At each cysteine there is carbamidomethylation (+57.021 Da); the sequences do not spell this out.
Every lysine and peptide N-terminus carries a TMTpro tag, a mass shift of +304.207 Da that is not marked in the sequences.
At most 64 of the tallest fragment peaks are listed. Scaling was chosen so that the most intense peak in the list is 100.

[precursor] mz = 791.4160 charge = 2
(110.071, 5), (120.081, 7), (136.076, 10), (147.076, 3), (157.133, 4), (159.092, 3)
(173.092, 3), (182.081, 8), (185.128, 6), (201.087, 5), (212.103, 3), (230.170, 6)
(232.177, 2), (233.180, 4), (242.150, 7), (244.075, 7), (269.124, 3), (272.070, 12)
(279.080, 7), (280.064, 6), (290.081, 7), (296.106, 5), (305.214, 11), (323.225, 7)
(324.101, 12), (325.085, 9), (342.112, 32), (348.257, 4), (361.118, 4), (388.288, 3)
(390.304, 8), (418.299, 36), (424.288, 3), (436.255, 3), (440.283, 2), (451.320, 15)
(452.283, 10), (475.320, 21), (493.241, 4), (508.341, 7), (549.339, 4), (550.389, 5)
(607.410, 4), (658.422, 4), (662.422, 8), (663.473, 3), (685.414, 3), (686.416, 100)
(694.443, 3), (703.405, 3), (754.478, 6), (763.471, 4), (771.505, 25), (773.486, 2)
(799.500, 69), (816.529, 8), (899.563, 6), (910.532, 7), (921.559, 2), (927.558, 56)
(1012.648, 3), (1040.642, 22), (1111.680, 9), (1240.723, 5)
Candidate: IGPNIQLAECY (0.99)
Chemical formula: C64[13C]7H113N15[15N]2O21S; Matched intensity: 74%; From protein: Protein-tyrosine kinase 2-beta (Ptk2b, P70600); Observed mass: 1580.817 Da; Stretches of unproven order: P3-N4
Labelled peaks:
ion	m/z
immonium Y	136.08
internal LA-CO	157.13
internal AE-CO	173.09
y1	182.08
internal LA	185.13
internal AE	201.09
internal PN	212.10
internal IQ	242.15
internal GPN	269.12
internal EC-H2O	272.07
internal EC	290.08
tag ion	305.21
y2-H2O	324.10
y2	342.11
internal AEC	361.12
a1	390.30
b1	418.30
b2	475.32
a4	658.42
b4	686.42
a5	771.51
b5	799.50
a6	899.56
b6-NH3	910.53
b6	927.56
a7	1012.65
b7	1040.64
b8	1111.68
b9	1240.72

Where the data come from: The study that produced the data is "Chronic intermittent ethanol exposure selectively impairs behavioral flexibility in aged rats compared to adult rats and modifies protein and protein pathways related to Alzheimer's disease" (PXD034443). The sample under study is from Rattus norvegicus. Sample details: material: hippocampus; time: aged (70 weeks old at start); tmt mix: ethanol gavage and water gavage rats; fraction: 2. Proteolysis was carried out with trypsin. Recorded on Q Exactive HF.